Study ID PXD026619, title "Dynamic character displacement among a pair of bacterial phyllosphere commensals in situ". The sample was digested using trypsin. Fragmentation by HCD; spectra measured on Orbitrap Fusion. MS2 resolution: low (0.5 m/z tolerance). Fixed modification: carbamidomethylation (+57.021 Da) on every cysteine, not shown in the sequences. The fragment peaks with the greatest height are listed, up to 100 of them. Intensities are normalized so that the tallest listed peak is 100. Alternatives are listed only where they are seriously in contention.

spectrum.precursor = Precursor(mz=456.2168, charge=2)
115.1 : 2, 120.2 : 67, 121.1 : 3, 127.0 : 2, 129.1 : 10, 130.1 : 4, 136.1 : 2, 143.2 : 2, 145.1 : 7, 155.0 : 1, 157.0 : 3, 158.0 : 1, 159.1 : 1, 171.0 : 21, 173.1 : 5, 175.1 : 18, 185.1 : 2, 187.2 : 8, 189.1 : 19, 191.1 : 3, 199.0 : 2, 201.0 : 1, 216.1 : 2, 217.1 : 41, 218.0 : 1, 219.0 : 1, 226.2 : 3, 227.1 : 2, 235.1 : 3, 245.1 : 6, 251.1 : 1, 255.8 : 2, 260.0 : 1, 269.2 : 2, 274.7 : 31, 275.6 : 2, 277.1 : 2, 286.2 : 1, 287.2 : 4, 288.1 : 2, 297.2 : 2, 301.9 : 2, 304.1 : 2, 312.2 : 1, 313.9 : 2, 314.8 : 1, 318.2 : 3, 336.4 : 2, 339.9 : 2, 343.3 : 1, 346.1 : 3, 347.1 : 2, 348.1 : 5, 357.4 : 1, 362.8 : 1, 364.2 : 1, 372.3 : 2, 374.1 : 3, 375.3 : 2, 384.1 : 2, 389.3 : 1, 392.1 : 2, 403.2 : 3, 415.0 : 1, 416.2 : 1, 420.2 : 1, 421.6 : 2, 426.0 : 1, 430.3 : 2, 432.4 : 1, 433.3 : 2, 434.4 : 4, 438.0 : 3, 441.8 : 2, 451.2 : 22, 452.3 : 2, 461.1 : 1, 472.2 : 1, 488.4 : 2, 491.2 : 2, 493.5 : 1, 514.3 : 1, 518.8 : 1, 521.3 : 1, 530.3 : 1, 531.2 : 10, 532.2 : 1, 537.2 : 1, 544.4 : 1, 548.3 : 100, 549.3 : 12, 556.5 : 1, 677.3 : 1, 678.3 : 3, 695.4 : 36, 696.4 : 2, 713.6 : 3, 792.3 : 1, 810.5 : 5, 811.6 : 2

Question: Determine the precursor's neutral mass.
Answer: Take the m/z, subtract 1.00728, multiply what remains by 2, and you get 910.419 Da.

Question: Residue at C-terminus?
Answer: The residue is arginine (R).

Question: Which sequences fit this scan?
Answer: TDFPFER [secure]

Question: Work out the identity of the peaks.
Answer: {"y1 +R": 175.1, "y2 +E": 304.1, "y3 +F": 451.2, "y4 +P": 548.3, "y4++": 274.7, "y5 +F": 695.4, "y6 +D": 810.5, "b2 +TD": 217.1, "y2-NH3": 287.2, "y4-NH3": 531.2, "y5-NH3": 678.3, "b2-H2O": 199.0, "b3-H2O": 346.1, "a2": 189.1, "F immonium": 120.2, "y3 M+1": 452.3, "y4-NH3 M+1": 532.2, "y4 M+1": 549.3, "y5 M+1": 696.4, "y6 M+1": 811.6}

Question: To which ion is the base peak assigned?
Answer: m/z 548.3 is assigned as y4, that is, the last 4 residues (PFER), charge 1+.

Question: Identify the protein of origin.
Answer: Methyltransferase domain-containing protein (HKX05_03970, A0A7Y7URE4, Sphingomonas sanguinis), residues 173 to 179 (shared; other genes: 3).

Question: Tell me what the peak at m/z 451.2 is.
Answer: The ion y3 accounts for m/z 451.2: the last 3 residues (FER), charge 1+.